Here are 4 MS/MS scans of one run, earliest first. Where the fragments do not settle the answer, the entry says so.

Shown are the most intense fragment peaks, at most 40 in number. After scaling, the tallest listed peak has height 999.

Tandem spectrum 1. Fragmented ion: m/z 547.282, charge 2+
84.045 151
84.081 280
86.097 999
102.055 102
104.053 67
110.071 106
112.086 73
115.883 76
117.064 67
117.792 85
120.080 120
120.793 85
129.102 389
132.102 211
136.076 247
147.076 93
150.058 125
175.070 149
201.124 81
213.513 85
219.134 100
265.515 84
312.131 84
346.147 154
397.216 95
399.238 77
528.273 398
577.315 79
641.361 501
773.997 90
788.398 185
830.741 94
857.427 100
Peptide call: REIEIM[Oxidation]SSL
Match probability: 95%
Mods: oxidation on M6 | Explained intensity: 58% | Bonds covered: 6 of 8 | Order not fixed by the main ion series: R1-I3
Peak annotations: 132.10: y1, 219.13: y2, 399.24: b3, 528.27: b4, 641.36: b5, 788.40: b6, 201.12: y2-H2O, 857.43: b7-H2O, 147.08: internal SS-CO, 175.07: internal SS, 84.05: imm E-H2O, 86.10: imm L/I, 102.06: imm E, 104.05: imm M, 112.09: imm R-NH3

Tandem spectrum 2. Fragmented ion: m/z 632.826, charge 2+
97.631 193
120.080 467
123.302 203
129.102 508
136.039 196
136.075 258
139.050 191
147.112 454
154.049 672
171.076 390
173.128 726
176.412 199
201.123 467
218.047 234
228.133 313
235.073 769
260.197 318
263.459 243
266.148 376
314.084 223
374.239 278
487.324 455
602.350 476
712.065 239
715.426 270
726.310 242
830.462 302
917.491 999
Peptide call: ISM[Oxidation]SDIDLNLK
Match probability: 99%
Mods: oxidation on M3 | Explained intensity: 59% | Bonds covered: 9 of 10 | Protein match: Neuroblast differentiation-associated protein AHNAK (AHNAK, Q09666) | Order not fixed by the main ion series: I1-S2
Peak annotations: 147.11: y1, 260.20: y2, 374.24: y3, 487.32: y4, 602.35: y5, 715.43: y6, 830.46: y7, 917.49: y8, 201.12: b2, 129.10: y1-H2O, 173.13: a2, 228.13: internal LN, 235.07: internal SM[Oxidation]

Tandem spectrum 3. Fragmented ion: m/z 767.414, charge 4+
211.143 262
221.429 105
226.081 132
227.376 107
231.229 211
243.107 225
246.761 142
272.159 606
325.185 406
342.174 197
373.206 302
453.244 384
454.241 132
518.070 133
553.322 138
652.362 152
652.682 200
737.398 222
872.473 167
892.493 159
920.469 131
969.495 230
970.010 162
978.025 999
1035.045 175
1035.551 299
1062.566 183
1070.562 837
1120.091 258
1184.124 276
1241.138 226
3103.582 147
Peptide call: unidentified

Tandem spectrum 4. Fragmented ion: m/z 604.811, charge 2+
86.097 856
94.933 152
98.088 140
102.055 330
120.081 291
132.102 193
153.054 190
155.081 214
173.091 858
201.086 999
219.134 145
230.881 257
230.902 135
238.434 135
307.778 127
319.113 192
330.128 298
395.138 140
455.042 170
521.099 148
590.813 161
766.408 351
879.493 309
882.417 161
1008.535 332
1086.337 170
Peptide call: AEELYRLDSL
Match probability: 90%
Mods: none | Explained intensity: 63% | Bonds covered: 5 of 9 | Protein match: Coronin-1B (CORO1B, Q9BR76) | Order not fixed by the main ion series: A1-E2, Y5-D8
Peak annotations: 132.10: y1, 219.13: y2, 766.41: y6, 879.49: y7, 1008.54: y8, 201.09: b2, 330.13: b3, 173.09: a2, 86.10: imm L/I, 102.06: imm E

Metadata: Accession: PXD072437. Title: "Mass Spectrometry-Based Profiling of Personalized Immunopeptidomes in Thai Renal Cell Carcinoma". The sample derives from Homo sapiens. Tissue pulverised and lysed; HLA class I complexes immunopurified with W6/32 antibody on Protein G; peptides eluted in 10% acetic acid; offline RP-HPLC into 11 pooled fractions; nano LC-MS/MS on Q Exactive, label-free. Sample details: material: kidney tumour tissue; clinical group: renal cell carcinoma; extract: HLA class I immunopeptides (W6/32 immunoprecipitation); fraction: 5. These are peptides measured without any protease digest. Source instrument: Q Exactive HF.